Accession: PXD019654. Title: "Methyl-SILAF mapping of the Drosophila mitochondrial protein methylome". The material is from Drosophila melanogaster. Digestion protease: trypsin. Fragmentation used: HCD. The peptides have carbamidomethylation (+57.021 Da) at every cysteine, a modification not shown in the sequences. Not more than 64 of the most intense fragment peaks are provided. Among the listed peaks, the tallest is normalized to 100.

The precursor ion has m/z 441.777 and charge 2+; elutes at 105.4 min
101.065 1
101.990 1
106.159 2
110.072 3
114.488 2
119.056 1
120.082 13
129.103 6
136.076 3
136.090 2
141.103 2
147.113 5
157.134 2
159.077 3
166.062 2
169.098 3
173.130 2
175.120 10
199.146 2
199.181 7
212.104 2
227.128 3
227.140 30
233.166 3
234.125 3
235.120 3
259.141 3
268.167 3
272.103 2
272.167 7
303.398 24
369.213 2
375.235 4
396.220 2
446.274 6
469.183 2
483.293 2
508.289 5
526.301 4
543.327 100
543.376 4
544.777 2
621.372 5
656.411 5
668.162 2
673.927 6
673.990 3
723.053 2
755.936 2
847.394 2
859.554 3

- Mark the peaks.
  y1 +R (175.120) | y3 +VT (375.235) | y4 +A (446.274) | y5 +P (543.327) | y5^2 (272.167) | y6 +I (656.411) | b2 +(+42.01)-AL (227.140) | y2-NH3 (259.141) | y5-NH3 (526.301) | a2 (199.146) | int. PA-CO (141.103) | int. PA (169.098) | int. PAV (268.167) | int. PAVT (369.213)

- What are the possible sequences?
  (+42.01)-ALIPAVTR [firm, 99%]

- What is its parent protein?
  Beta-lactamase-like protein 2 homolog (CG12375, Q9VLS9), residues 2 to 9.

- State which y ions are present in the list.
  y1, y3, y4, y5 and y6.

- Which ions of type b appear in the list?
  b2.

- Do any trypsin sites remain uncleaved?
  No missed cleavages.